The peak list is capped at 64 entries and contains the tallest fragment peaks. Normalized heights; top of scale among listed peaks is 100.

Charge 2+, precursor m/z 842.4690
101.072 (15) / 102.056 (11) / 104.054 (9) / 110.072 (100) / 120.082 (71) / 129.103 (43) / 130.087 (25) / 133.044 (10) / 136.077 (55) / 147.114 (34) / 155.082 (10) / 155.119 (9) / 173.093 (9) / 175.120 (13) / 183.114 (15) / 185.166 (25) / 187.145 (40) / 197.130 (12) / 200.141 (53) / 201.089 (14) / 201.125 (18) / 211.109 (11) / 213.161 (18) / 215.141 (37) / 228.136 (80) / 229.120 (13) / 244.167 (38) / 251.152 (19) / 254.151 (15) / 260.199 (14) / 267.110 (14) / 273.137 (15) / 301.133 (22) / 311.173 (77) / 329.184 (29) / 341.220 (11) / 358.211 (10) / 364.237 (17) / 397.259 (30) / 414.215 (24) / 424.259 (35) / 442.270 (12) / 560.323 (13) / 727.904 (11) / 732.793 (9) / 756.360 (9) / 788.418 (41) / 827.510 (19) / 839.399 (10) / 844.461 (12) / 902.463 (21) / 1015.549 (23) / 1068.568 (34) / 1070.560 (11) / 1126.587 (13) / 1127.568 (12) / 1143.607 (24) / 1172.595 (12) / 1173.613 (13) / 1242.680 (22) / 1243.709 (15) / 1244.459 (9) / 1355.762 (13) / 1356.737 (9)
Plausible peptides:
1) NLTLVQLNPMYHIK, probability 99%
Modifications: none; Molecular formula: C77H126N20O20S; Precursor error: +3.4 ppm; Explained intensity: 68%; Bond coverage: 11 of 13; Measured neutral mass: 1682.923 Da; Stretches of unproven order: N1-L2, P9-M10
Labelled peaks:
101.072	immonium Q
104.054	immonium M
110.072	immonium H
129.103	y1-H2O
130.087	y1-NH3
136.077	immonium Y
147.114	y1
185.166	internal LV-CO
187.145	internal LT-CO
197.130	internal LT-H2O
200.141	a2
211.109	b2-NH3
213.161	internal LV
215.141	internal LT
228.136	b2
251.152	internal HI
260.199	y2
273.137	internal YH-CO
301.133	internal YH
311.173	b3-H2O
329.184	b3
341.220	internal LVQ
397.259	y3
414.215	internal YHI
424.259	b4-H2O
442.270	b4
560.323	y4
788.418	y6
902.463	y7
1015.549	y8
1126.587	y9-NH3
1143.607	y9
1242.680	y10
1355.762	y11

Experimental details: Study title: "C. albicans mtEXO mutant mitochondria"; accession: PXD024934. Source species: Candida albicans. The sample: material: isolated mitochondria; extract: FASP trypsin digest. Enzymatic digestion was performed using trypsin. Recorded with HCD fragmentation (instrument: LTQ Orbitrap Elite).